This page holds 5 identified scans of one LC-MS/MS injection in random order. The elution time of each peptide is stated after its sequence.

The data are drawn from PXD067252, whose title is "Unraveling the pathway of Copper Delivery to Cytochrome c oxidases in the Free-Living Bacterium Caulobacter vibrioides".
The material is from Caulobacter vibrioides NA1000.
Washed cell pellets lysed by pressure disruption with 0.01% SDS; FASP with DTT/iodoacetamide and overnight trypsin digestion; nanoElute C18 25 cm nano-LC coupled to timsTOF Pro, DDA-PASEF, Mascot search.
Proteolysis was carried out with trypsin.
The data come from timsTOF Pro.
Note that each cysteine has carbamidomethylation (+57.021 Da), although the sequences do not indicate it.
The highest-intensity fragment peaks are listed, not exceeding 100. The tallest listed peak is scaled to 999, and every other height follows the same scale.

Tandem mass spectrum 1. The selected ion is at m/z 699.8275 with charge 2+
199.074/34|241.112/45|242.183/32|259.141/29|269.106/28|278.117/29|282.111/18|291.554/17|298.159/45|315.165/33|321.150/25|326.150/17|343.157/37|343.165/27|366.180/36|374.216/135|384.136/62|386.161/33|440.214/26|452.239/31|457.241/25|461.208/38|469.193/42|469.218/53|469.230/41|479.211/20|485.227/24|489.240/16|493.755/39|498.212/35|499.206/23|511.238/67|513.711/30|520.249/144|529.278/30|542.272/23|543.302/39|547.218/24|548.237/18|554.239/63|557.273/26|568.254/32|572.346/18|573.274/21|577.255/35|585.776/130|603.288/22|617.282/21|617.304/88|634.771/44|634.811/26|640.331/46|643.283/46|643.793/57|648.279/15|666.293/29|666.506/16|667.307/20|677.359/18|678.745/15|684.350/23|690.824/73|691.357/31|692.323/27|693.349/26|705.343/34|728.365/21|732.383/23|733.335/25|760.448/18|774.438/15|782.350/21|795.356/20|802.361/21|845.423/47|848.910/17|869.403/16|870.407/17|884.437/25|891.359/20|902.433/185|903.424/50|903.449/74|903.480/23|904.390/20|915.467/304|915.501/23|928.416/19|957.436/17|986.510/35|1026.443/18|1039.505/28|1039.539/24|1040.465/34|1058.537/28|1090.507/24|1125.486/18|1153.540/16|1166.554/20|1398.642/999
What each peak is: y3 +QAR (374.216), y4 +D (489.240), y5 +Q (617.304), y7 +LD (845.423), y8 +G (902.433), y9 +H (1039.505), y9++ (520.249), y10++ +M (585.776), y11++ +D (643.283), b5 (554.239), b7 +LD (782.350), b10++ +QDQ (577.255), y8-H2O (884.437), y9-H2O++ (511.238), y11-NH3++ (634.771), b4-H2O (479.211), b10-H2O++ (568.254), precursor-H2O++ (690.824), precursor (1398.642), int DMH (384.136)
Plausible peptides: {"LDMHGLDQDQAR": "99%"}
RT (min): 25.0

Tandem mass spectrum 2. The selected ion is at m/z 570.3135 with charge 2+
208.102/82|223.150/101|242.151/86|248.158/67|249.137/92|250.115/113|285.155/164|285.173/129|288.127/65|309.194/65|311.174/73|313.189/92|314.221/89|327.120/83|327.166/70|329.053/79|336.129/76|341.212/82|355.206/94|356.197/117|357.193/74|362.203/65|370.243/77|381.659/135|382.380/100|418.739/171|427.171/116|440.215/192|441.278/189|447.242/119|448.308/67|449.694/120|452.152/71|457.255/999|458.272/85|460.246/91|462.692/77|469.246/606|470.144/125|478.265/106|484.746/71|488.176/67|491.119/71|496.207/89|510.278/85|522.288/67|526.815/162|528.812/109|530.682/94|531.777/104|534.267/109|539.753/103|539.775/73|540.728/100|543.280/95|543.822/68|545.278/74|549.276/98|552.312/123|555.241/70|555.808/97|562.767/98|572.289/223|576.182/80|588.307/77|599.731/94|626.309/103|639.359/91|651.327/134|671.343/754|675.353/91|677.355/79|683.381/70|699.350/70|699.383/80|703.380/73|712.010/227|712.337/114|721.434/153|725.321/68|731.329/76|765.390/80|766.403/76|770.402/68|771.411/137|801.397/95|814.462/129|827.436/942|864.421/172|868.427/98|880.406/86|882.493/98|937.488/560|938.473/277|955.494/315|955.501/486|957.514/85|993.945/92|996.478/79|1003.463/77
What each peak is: y4 (457.255), y5 +D (572.289), y6 +V (671.343), y7 +V (770.402), y8 +G (827.436), y9 +Q (955.494), b3 +AIQ (313.189), b7 (683.381), y5-NH3 (555.241), y6-H2O++ (327.166), y9-H2O (937.488), y9-NH3 (938.473), y9-H2O++ (469.246), int QGV (285.155), int VDPQ (440.215)
Plausible peptides: {"AIQGVVDPQGR": "99%"}
RT (min): 24.1

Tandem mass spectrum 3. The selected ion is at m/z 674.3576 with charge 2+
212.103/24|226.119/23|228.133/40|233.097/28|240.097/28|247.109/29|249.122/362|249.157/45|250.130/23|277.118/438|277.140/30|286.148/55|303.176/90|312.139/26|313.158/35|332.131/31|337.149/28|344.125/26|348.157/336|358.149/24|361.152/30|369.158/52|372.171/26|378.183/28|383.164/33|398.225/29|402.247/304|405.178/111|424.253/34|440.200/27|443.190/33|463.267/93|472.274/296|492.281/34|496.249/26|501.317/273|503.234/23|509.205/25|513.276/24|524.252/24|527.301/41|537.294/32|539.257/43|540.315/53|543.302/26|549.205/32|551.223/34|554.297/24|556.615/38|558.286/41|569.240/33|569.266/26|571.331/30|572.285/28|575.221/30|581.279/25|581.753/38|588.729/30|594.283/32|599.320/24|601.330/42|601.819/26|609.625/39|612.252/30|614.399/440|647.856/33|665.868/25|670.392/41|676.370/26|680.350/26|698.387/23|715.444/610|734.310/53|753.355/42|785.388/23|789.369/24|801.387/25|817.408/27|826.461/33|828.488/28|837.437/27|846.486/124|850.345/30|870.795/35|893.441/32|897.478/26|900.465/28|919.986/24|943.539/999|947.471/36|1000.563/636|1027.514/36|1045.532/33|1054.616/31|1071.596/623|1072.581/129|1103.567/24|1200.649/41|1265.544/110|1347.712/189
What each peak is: y3 +GAR (303.176), y4 +V (402.247), y5 +V (501.317), y6 +L (614.399), y7 +T (715.444), y8 +M (846.486), y9 +P (943.539), y9++ (472.274), y10 +G (1000.563), y11 +A (1071.596), y12 +E (1200.649), b2 +FE (277.118), b3 +A (348.157), b4 +G (405.178), b7 +PMT (734.310), b10 +LVV (1045.532), y3-NH3 (286.148), y8-H2O (828.488), y9-H2O++ (463.267), y11-H2O++ (527.301), b10-H2O (1027.514), a2 (249.122), precursor (1347.712), int AGP (226.119), int VGA (228.133), int MT (233.097)
Plausible peptides: {"FEAGPMTLVVGAR": "99%"}
RT (min): 39.8

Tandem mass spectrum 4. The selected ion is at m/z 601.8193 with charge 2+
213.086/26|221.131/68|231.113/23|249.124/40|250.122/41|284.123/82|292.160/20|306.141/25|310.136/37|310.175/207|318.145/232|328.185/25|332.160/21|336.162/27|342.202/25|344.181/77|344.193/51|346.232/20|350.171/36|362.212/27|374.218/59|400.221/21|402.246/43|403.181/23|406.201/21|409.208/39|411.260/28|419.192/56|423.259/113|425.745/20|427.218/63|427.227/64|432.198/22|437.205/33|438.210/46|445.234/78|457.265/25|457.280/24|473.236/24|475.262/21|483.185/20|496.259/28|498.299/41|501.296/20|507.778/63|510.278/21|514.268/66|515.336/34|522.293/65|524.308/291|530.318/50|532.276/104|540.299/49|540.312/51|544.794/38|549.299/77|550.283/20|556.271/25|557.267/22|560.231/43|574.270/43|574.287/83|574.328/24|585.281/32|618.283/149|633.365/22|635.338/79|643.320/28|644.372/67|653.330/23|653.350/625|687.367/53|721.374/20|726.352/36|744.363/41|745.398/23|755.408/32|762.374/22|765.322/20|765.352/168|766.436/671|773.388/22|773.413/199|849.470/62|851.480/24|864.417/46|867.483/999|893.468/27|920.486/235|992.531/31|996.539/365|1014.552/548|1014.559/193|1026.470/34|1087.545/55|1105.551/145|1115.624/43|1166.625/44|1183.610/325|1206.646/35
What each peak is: y2 +YK (310.175), y3 +L (423.259), y4 +T (524.308), y5 +E (653.350), y6 +I (766.436), y7 +T (867.483), y8 +F (1014.552), y8++ (507.778), b4 (437.205), b5 +I (550.283), b8 +ETL (893.468), y5-H2O (635.338), y7-H2O (849.470), y8-H2O (996.539), y9-H2O++ (549.299), b3-H2O (318.145), b4-H2O (419.192), b5-H2O (532.276), b7-H2O (762.374), a4 (409.208), a5 (522.293), int TF-CO (221.131), int TF-H2O (231.113), int TF (249.124), int TFT-H2O (332.160), int TIE (344.181), int TFT (350.171), int IETL (457.265)
Plausible peptides: {"STFTIETLYK": "99%"}
RT (min): 37.6

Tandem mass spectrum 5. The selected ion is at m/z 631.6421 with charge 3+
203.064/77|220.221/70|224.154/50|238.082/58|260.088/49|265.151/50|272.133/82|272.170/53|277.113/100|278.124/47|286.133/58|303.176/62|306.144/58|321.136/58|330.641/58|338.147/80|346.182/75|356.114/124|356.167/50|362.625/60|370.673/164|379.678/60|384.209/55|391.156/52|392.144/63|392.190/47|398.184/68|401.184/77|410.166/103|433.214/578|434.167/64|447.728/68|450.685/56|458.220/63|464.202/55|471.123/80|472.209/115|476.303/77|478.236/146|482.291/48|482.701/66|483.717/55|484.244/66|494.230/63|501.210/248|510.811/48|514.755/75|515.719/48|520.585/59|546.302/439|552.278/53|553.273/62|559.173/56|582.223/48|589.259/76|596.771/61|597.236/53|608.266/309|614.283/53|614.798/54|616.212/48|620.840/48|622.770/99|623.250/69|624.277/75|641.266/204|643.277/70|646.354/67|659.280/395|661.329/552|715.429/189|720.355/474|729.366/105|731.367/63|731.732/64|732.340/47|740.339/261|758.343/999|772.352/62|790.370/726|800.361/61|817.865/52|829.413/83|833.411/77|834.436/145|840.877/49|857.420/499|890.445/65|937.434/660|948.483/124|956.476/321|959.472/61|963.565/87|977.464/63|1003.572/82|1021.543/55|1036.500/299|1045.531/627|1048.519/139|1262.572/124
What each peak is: y3 +GNR (346.182), y4 +S (433.214), y5 +L (546.302), y6 +D (661.329), y7 +E (790.370), y8 +F (937.434), y9 +V (1036.500), b3 +HEA (338.147), b4 +Y (501.210), b6 +GT (659.280), b7 +V (758.343), b7++ (379.678), b8 +V (857.420), b9 +V (956.476), b10++ +F (552.278), y2-NH3 (272.133), y7-H2O (772.352), b6-H2O (641.266), b6-H2O++ (321.136), b7-H2O (740.339), b7-H2O++ (370.673), int FED (392.144)
Plausible peptides: {"HEAYGTVVVFEDLSGNR": "99%"}
RT (min): 38.2